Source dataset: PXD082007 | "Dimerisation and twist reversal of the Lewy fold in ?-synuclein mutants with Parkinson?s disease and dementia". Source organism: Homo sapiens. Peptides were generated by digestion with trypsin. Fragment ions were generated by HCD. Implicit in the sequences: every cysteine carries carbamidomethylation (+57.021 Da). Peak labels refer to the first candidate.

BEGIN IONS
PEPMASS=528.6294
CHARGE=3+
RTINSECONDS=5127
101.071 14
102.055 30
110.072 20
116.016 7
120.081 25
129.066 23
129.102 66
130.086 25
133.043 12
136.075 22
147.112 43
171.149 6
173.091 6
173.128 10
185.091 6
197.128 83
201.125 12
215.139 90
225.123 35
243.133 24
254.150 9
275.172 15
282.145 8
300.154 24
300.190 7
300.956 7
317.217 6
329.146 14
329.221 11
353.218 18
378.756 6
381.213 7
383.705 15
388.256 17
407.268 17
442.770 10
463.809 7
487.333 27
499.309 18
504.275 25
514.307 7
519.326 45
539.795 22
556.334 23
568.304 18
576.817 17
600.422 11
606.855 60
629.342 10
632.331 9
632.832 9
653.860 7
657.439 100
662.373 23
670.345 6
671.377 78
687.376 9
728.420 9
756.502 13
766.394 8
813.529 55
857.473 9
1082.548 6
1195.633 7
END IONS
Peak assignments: 147.112 is y1+ | 317.217 is y3+ | 388.256 is y4+ | 728.420 is y8+ | 442.770 is y9++ | 499.309 is y10++ | 556.334 is y11++ | 606.855 is y12++ | 671.377 is y13++ | 243.133 is b2+ | 129.102 is y1-H2O+ | 130.086 is y1-NH3+ | 300.190 is y3-NH3+ | 662.373 is y13-H2O++ | 225.123 is b2-H2O+ | 102.055 is a1+ | 215.139 is a2+ | 254.150 is internal GPV
Proposed peptides:
* EIETNLRSGPVAGIK - very high, 99%
Molecular formula: C68H118N20O23 | Monoisotopic mass: 1582.8679 Da | Mass error: -0.9 ppm | Intensity explained: 41% | Bonds covered: 9 of 14 | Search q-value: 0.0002 | Protein match: Utrophin (UTRN, P46939) | Position in protein: 1078-1092 | Protein's organism: Homo sapiens | Measured neutral mass: 1582.866 Da | Order not fixed by the main ion series: E1-I2, S8-V11, G13-I14